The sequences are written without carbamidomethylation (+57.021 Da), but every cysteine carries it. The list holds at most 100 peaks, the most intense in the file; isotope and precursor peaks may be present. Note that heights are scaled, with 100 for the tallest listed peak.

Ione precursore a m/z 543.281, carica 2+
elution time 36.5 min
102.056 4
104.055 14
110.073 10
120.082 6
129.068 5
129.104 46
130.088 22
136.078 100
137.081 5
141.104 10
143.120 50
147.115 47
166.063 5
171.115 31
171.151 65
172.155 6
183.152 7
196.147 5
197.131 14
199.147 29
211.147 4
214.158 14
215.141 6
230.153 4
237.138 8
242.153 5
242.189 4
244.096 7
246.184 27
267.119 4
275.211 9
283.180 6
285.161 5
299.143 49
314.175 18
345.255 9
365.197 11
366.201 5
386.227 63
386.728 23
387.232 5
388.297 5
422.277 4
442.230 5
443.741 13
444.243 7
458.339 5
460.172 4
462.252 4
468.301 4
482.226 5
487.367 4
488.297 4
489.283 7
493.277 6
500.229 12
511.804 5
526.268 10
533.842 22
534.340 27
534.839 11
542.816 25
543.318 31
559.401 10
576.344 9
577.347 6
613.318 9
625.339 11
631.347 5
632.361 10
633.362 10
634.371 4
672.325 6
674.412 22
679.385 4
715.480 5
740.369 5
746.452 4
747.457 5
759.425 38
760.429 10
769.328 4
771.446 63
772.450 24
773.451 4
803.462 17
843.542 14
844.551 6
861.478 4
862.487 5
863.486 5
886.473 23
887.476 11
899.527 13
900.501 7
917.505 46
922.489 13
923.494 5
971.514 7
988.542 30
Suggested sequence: YYGSFHALK (prob. 0.99)
Chemical formula: C53H72N12O13
Theoretical neutral mass: 1084.5342 Da
Matched intensity: 25%
Cleavages seen: 4 of 8
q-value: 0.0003
Neutral mass: 1084.547 Da
Residues the ladder does not order: G3-F5, H6-L8
Labelled peaks: 147.115 -> y(1); 468.301 -> y(4); 759.425 -> y(7); 922.489 -> y(8); 129.104 -> y(1)-H2O; 130.088 -> y(1)-NH3; 242.189 -> y(2)-H2O; 299.143 -> a(2); 110.073 -> imm(H); 120.082 -> imm(F); 136.078 -> imm(Y); 137.081 -> imm(Y) M+1; 760.429 -> y(7) M+1; 923.494 -> y(8) M+1
Probably mixed in: VHGAPLGMDGIEATKK, 3+, precursor 541.96. Ions: 237.138 -> b(2); 275.211 -> y(2); 365.197 -> b(4); 462.252 -> b(5); 576.344 -> y(5); 632.361 -> b(7); 746.452 -> y(7); 861.478 -> y(8)

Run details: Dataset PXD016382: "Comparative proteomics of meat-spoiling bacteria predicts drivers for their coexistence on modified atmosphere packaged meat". Experimental condition: material: bacterial cells; medium: meat simulation medium; time: exponential growth phase. The digest was prepared with trypsin. Measured on Q Exactive HF-X (HCD).